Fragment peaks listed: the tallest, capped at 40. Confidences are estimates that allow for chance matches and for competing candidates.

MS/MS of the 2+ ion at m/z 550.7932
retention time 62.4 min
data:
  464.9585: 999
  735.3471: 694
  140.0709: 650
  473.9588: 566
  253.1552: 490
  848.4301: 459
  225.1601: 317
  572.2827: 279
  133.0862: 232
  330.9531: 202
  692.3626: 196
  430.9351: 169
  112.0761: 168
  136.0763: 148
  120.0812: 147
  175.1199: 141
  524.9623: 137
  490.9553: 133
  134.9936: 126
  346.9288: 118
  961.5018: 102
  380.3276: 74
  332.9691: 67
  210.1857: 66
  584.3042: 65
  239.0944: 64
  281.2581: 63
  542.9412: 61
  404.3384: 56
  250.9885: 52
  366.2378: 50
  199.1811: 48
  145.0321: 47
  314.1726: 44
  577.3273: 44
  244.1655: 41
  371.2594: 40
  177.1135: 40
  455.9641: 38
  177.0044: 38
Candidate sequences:
1) [Acetyl]-PILYSYFR, probability 0.99
Modifications: acetylation on the N-terminus; Molecular formula: C55H77N11O13; Share of listed intensity explained: 47%; Bond coverage: 5 of 7; Protein: Maleylacetoacetate isomerase (GSTZ1, O43708); Organism: Homo sapiens; Precursor neutral mass: 1099.572 Da; Stretches of unproven order: S5-F7
Peak identities: {"175.1199": "y1", "572.2827": "y4", "735.3471": "y5", "848.4301": "y6", "140.0709": "b1", "253.1552": "b2", "366.2378": "b3", "112.0761": "a1", "225.1601": "a2", "120.0812": "F immonium", "136.0763": "Y immonium"}

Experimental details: Source organism: Homo sapiens. The digestion used trypsin. Note that fragmentation was by HCD.